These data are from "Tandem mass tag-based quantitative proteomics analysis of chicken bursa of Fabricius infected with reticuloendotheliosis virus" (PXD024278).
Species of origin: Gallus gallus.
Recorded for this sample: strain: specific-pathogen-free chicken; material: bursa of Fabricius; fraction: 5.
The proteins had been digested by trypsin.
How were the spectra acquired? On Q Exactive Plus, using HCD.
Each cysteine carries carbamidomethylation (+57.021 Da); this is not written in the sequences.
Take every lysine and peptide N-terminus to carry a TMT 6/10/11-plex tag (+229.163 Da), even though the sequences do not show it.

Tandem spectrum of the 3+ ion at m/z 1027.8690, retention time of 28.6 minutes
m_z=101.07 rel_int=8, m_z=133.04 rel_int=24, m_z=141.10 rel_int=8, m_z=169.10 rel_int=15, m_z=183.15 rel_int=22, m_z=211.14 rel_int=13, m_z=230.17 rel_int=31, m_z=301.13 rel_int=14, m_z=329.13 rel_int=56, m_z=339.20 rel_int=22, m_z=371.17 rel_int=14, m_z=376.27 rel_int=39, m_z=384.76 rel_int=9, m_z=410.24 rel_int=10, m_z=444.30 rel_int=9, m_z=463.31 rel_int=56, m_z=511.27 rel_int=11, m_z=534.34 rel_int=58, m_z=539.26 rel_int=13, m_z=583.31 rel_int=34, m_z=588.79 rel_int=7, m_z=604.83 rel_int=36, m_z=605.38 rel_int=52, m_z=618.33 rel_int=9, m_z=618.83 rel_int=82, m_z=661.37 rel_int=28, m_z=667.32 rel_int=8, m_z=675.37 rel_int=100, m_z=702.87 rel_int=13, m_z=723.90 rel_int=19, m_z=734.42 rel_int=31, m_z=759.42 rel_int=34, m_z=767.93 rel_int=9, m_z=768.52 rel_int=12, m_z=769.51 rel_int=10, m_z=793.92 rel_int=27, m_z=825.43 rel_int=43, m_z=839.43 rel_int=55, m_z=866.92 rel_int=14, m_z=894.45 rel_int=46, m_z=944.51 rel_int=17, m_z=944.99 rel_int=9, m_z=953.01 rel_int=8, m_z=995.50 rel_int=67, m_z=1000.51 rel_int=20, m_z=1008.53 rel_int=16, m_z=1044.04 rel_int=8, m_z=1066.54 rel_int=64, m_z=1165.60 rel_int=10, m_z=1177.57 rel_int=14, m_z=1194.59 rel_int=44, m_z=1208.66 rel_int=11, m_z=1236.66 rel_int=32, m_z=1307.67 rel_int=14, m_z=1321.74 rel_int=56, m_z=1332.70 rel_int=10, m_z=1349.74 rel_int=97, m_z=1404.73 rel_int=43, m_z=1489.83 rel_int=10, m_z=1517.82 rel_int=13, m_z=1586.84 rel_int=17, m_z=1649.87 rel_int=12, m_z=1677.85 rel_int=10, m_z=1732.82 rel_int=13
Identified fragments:
y1+ +K: 376.27
y2+ +S: 463.31
y3+ +A: 534.34
y4+ +A: 605.38
y5+ +E: 734.42
y6+ +C: 894.45
y7+ +T: 995.50
y8+ +A: 1066.54
y9+ +Q: 1194.59
y10+ +I: 1307.67
y11+ +P: 1404.73
y11++: 702.87
y14++ +PAC: 866.92
b7++: 583.31
b8+ +A: 1236.66
b8++: 618.83
b9+ +L: 1349.74
b9++: 675.37
b10++ +P: 723.90
b11+ +A: 1517.82
b11++: 759.42
b12+ +C: 1677.85
b12++: 839.43
b14++ +PI: 944.51
b15++ +Q: 1008.53
b16++ +A: 1044.04
y9-NH3+: 1177.57
y9-H2O++: 588.79
a8+: 1208.66
a9+: 1321.74
a11+: 1489.83
internal PA-CO: 141.10
internal PA: 169.10
internal LP-CO: 183.15
internal LP: 211.14
internal PAC: 329.13
internal PIQ: 339.20
internal CPI: 371.17
internal PIQA: 410.24
internal PACPI: 539.26
internal PACPIQ: 667.32
imm(Q): 101.07
imm(C(cam)): 133.04
cleaved tag: 230.17
Match: LFREEFNALPACPIQATCEAASK
Certainty: 99%
Modified residues: only the fixed ones
Error: +0.7 ppm
Bonds covered: 16 of 22
Precursor neutral mass: 3080.585 Da
Stretches of unproven order: L1-N7